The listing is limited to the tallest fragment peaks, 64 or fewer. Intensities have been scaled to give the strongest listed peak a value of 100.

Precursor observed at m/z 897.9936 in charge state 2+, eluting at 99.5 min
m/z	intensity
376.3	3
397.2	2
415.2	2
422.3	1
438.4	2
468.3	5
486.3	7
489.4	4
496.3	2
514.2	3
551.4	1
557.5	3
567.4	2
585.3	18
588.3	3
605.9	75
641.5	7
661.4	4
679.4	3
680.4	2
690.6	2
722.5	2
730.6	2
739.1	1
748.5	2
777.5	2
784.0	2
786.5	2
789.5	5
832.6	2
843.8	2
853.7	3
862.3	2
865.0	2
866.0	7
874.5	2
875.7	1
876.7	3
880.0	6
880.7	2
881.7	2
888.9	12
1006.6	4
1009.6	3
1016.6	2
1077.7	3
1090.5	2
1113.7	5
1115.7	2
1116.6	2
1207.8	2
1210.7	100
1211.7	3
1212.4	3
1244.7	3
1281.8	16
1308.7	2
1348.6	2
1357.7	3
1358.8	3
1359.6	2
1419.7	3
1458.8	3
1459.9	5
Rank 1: VEADVAPPQVQGDLK(tmt) - 99%
Modified residues: a TMT 6/10/11-plex tag on K15
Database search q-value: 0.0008
Protein's organism: Mus musculus
Residues whose order the peaks leave open: V1-E2, D4-V5, P8-V10, G12-D13
Identified fragments: 376.3: y(1), 486.3: a(5), 489.4: y(2), 496.3: b(5)-H2O, 514.2: b(5), 585.3: b(6), 605.9: y(9)++, 641.5: y(10)++, 661.4: y(4), 748.5: y(12)++, 784.0: y(13)++, 789.5: y(5), 888.9: p-H2O++, 1006.6: b(10), 1113.7: y(8), 1116.6: b(11)-H2O, 1210.7: y(9), 1211.7: y(9) M+1, 1281.8: y(10), 1419.7: b(14)

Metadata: This one is from Mus musculus. Sample conditions: strain: NIH3T3; material: cell lysate; extract: biotinylated 20(S)-hydroxycholesterol probe pulldown; method: TMT6plex labelling, real-time search. The peptides result from digestion with trypsin. Fragmentation technique: CID. Fragment masses are of low resolution, good to about 0.5 m/z.